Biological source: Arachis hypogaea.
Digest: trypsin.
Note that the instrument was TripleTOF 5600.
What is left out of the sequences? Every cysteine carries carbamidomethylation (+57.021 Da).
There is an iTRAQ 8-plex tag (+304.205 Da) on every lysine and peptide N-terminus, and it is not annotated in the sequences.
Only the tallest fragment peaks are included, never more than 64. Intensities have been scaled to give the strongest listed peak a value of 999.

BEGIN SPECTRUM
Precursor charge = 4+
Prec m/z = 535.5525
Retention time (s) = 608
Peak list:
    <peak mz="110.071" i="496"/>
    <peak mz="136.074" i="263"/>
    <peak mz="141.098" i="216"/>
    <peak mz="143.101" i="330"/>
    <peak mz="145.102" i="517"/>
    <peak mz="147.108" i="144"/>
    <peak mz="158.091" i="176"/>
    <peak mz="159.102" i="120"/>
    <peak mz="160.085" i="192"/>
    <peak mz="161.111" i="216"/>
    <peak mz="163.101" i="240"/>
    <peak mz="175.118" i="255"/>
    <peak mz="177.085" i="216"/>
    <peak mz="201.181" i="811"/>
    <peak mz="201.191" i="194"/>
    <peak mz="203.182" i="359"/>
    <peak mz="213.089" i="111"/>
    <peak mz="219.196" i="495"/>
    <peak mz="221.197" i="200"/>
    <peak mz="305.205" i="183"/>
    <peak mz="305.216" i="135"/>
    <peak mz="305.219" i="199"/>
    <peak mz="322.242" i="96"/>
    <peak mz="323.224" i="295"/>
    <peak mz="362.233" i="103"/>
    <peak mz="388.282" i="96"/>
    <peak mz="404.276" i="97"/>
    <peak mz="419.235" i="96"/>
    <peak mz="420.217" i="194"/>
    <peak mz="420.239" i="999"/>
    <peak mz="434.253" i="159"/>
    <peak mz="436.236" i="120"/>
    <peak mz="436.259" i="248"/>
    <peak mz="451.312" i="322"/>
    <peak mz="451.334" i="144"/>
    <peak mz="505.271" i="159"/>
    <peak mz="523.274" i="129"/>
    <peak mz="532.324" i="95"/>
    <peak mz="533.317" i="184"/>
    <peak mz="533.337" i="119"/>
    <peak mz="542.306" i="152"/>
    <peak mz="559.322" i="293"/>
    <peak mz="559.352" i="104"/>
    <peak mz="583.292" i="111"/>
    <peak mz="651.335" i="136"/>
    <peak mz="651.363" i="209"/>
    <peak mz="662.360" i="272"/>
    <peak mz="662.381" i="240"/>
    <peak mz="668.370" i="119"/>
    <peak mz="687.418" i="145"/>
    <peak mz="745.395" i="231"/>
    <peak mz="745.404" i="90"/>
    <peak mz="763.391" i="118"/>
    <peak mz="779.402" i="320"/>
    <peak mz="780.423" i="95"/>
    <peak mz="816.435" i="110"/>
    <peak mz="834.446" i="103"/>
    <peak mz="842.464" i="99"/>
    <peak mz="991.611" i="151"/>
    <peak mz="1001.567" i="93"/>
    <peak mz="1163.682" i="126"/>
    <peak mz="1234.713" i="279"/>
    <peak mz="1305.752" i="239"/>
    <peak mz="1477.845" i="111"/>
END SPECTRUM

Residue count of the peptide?
15 residues long.

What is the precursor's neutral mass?
Applying (m/z − 1.00728) × 4 yields 2138.181 Da.

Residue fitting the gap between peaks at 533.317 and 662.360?
The interval measures 129.043 and matches glutamate (E), residue mass 129.043.

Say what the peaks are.
y1-NH3 (158.091) | y1 (175.118) | b1 (420.239) | b2 (533.317) | y5 (559.322) | b3 (662.360) | b4-H2O (745.404) | b5-H2O (816.435) | b5 (834.446) | y6 (991.611) | y8 (1163.682) | y9 (1234.713) | y10 (1305.752) | y12 (1477.845)

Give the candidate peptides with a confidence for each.
DLETAAAGDKPSTVR [99%]

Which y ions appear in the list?
y1, y5, y6, y8, y9, y10 and y12.